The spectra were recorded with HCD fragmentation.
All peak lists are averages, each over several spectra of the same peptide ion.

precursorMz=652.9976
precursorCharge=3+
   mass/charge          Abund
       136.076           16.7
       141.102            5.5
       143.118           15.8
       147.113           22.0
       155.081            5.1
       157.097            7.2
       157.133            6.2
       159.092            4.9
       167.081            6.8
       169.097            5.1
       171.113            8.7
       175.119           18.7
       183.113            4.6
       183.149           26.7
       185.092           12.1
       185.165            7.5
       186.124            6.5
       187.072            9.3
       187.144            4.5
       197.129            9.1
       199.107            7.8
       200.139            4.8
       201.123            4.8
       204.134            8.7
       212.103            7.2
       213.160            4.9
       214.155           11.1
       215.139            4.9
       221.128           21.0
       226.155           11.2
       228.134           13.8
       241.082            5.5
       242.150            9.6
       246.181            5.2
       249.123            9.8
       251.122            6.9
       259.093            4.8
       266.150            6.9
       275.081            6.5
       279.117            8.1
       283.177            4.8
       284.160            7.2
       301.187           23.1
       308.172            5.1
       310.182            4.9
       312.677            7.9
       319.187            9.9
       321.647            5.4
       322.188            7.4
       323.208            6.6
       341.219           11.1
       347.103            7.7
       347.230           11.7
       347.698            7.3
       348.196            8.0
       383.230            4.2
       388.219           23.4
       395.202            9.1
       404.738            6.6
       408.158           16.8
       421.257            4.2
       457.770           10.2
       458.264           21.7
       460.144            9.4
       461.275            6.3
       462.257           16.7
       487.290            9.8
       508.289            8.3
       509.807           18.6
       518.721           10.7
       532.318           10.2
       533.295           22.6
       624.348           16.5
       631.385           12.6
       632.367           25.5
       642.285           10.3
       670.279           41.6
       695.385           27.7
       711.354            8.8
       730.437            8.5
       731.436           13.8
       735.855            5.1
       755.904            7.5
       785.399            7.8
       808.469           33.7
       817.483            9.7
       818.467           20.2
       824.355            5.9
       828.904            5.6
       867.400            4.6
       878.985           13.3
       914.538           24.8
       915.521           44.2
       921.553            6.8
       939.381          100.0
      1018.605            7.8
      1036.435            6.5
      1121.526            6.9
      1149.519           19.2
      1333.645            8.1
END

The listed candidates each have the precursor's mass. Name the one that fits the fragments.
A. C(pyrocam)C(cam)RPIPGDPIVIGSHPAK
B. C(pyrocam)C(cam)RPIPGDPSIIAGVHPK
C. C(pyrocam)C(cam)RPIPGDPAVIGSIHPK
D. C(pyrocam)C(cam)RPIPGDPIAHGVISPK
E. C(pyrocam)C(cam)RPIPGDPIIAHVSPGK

Best fit: E

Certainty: near certain, 99%
Peak identities:
* 939.381 = b8
* 670.279 = b5
* 808.469 = y8
* 695.385 = y7
* 388.219 = y4
* 301.187 = y3
* 147.113 = y1
* 818.467 = y16-18^2
* 1149.519 = b10
* 509.807 = y10^2
* 624.348 = y6
* 631.385 = int PIIAHV
* 518.721 = b9^2
* 642.285 = a5
* 532.318 = int PIIAH
* 487.290 = y5
* 460.144 = b3
* 395.202 = int AHVS
* 204.134 = y2
* 1333.645 = b12
* 348.196 = y7^2
* 312.677 = y6^2
* 1018.605 = y10
* 322.188 = int IAH
* 284.160 = y3-17
* 1121.526 = a10
* 921.553 = y9
* 404.738 = y8^2
* 186.124 = y2-18
* 1036.435 = b9
* 461.275 = y9^2
* 824.355 = b7
* 828.904 = b15^2
* 735.855 = b13^2
* 308.172 = int AHV
* 283.177 = y3-18
* 421.257 = int IAHV